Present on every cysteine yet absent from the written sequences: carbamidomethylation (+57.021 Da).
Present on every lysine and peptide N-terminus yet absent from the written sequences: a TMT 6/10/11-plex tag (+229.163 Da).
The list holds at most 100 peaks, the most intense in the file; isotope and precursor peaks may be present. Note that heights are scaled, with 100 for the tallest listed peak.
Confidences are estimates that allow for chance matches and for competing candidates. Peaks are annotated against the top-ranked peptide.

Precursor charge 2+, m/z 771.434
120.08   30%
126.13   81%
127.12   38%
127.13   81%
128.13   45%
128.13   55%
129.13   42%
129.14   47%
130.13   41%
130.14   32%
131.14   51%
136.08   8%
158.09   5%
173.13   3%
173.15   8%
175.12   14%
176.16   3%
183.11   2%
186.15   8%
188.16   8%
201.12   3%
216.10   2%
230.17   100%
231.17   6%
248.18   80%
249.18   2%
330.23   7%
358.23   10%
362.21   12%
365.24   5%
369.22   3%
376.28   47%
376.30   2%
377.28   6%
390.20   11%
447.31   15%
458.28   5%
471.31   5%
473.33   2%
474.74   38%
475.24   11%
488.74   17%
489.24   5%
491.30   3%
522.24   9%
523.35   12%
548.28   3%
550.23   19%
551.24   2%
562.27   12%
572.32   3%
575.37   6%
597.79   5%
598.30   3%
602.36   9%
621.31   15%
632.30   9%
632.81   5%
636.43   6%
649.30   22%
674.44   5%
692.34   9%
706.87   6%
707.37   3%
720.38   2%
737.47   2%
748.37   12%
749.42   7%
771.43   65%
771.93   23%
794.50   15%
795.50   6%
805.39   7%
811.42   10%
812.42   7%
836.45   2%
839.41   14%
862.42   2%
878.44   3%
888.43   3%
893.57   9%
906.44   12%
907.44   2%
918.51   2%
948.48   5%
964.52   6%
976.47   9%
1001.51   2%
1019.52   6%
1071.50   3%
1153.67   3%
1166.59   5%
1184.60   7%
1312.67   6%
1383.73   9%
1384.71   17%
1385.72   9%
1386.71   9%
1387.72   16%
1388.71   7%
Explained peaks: 120.08 (imm F), 126.13 (reporter), 127.12 (reporter), 127.13 (reporter), 128.13 (reporter), 128.13 (reporter), 129.13 (reporter), 129.14 (reporter), 130.13 (reporter), 130.14 (reporter), 131.14 (reporter), 230.17 (intact tag), 231.17 (intact tag iso1), 362.21 (a1), 376.28 (y1), 377.28 (y1 iso1), 390.20 (b1), 522.24 (a2), 523.35 (y2), 550.23 (b2), 551.24 (b2 iso1), 621.31 (a3), 636.43 (y3), 649.30 (b3), 737.47 (y4), 748.37 (b4), 771.43 (precursor++), 771.93 (precursor++ iso1), 794.50 (y5), 795.50 (y5 iso1), 805.39 (b5), 878.44 (a6), 888.43 (b6-H2O), 893.57 (y6), 906.44 (b6), 907.44 (b6 iso1), 1001.51 (b7-H2O), 1019.52 (b7), 1166.59 (b8)
Suggested sequence: CCVVGTLFK
How sure: 0.99
Other contenders: none
Monoisotopic mass: 1540.8511 Da
Intensity explained: 66%
Bonds covered: 8 of 8
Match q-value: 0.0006
From protein: DNA polymerase delta subunit 2 (POLD2, P49005)
Protein positions: 91-99
Species: Homo sapiens
Residues the ladder does not order: none

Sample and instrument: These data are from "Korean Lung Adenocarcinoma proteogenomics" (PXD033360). Organism: Homo sapiens. Conditions of this sample: material: lung tissue; clinical group: never-smoker lung adenocarcinoma without EGFR or ALK alteration; extract: tryptic peptides, high-pH reversed-phase fraction, global proteome; fraction: 23. Digestion of the proteins employed trypsin. These are HCD spectra acquired on Q Exactive.